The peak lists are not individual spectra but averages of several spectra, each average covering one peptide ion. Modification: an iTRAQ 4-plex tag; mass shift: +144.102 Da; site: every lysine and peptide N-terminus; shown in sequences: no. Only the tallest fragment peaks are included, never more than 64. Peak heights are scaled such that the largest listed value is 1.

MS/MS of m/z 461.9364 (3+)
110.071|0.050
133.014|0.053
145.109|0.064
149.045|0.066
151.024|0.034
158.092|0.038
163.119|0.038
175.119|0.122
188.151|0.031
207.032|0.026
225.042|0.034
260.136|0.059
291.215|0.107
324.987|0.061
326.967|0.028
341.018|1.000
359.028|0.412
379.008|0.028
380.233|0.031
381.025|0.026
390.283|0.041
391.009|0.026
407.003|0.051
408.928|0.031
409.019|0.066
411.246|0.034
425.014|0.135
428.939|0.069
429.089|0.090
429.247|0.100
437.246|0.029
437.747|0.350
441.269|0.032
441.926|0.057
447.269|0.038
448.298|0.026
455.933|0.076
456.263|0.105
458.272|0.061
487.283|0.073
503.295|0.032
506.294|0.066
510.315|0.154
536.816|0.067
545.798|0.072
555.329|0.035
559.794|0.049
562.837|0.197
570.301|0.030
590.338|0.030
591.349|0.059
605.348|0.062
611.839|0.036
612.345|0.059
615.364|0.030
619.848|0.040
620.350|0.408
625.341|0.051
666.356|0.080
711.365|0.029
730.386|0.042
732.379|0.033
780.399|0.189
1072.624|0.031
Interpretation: DINKDVVHR [firm]
Modifications: only the fixed ones
Monoisotopic mass: 1382.7874 Da
Order not shown by the fragments: N3-K4
Peak assignments: y1+ +R at 175.119, y3+ +VH at 411.246, y4+ +V at 510.315, y5+ +D at 625.341, y7++ +NK at 506.294, y8++ +I at 562.837, b1+ +D at 260.136, b4++ +INK at 380.233, b5++ +D at 437.747, b7+ +VV at 1072.624, b7++ at 536.816, b8++ +H at 605.348, y1-NH3+ at 158.092, precursor-H2O+++ at 455.933, precursor-NH3+++ at 456.263, INKD internal at 615.364, imm(H) at 110.071, whole tag at 145.109

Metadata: In terms of species, the sample is from Plasmodium falciparum. Spectra were acquired by HCD fragmentation.